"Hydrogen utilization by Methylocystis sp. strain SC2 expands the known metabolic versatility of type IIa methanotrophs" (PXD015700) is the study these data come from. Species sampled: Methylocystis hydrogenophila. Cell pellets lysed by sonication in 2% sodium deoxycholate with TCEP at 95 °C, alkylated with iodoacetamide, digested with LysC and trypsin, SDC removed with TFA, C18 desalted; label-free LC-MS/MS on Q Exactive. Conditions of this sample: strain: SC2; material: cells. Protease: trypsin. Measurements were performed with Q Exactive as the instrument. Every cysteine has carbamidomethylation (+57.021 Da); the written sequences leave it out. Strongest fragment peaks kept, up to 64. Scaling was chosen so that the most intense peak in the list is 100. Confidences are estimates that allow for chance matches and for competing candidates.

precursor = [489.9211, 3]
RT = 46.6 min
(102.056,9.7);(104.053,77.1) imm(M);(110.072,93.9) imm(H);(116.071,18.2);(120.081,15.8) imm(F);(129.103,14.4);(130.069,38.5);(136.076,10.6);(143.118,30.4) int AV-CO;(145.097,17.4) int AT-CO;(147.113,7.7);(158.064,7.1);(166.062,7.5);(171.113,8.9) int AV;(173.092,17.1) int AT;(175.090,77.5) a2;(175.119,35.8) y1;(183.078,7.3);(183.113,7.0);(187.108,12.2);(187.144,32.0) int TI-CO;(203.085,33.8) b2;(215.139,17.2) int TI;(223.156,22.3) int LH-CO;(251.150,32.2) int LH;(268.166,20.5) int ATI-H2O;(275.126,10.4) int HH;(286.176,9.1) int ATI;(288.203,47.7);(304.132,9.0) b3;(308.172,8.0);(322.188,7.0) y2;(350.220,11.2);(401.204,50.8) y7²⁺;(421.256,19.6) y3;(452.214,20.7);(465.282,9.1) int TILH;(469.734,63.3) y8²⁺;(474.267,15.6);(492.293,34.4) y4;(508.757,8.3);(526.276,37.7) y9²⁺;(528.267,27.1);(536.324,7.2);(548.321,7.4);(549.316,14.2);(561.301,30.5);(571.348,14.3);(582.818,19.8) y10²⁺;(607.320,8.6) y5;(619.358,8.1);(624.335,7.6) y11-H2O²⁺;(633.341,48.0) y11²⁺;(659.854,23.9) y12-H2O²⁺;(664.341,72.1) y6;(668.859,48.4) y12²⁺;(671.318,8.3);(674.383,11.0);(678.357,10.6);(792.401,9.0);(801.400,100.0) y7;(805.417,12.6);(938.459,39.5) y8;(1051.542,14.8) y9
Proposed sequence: MATILHHGDAVFR
P(correct): 99%
Mods: none; Calculated mass: 1466.7453 Da; Mass error: -2.6 ppm; Backbone bonds with an ion: 12 of 12; Measured neutral mass: 1466.741 Da; Order taken from the database: none